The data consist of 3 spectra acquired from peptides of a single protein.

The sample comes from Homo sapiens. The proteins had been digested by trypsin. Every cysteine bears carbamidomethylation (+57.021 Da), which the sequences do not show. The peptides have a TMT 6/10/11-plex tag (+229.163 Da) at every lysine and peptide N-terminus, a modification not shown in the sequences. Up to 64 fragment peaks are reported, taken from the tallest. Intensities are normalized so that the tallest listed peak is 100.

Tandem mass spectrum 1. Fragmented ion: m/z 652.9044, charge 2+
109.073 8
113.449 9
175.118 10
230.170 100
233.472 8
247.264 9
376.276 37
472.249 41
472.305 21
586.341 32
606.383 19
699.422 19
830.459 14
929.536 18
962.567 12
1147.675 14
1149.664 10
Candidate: LENIMVK
Certainty: confident
Peak identities:
376.276  y1
606.383  y3
962.567  y6
472.305  b2
586.341  b3
699.422  b4
830.459  b5
929.536  b6
230.170  intact tag

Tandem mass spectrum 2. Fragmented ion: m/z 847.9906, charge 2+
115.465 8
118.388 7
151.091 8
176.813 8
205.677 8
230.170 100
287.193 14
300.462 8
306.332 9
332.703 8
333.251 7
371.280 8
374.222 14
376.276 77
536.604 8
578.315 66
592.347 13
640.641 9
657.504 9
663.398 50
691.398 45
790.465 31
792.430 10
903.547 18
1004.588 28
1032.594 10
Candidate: GSFGIVIEATDK
Certainty: confident
Peak identities:
376.276  y1
592.347  y3
663.398  y4
792.430  y5
1004.588  y7
287.193  b1
374.222  b2
578.315  b4
691.398  b5
790.465  b6
903.547  b7
1032.594  b8
230.170  intact tag

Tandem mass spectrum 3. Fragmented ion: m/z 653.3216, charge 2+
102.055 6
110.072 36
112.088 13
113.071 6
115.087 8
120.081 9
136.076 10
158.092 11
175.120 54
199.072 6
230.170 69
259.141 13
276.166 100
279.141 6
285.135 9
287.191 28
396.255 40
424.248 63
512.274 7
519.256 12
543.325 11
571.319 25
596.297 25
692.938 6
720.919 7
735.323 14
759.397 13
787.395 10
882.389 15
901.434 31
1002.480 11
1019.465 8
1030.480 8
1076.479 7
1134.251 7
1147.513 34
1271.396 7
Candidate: GHFSENETR
Certainty: confident
Peak identities:
175.120  y1
276.166  y2
519.256  y4
735.323  y6
882.389  y7
1019.465  y8
287.191  b1
424.248  b2
571.319  b3
787.395  b5
901.434  b6
1030.480  b7
158.092  y1-NH3
259.141  y2-NH3
396.255  a2
543.325  a3
759.397  a5
1002.480  a7
285.135  HF internal
102.055  imm. E
110.072  imm. H
112.088  imm. R-NH3
120.081  imm. F
230.170  intact tag

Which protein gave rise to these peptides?
Serine/threonine-protein kinase 33 (STK33, Q9BYT3).

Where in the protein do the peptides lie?
GSFGIVIEATDK (125-136), GHFSENETR (208-216), LENIMVK (241-247).

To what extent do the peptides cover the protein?
They cover 5% of the protein, 28 of its 514 residues.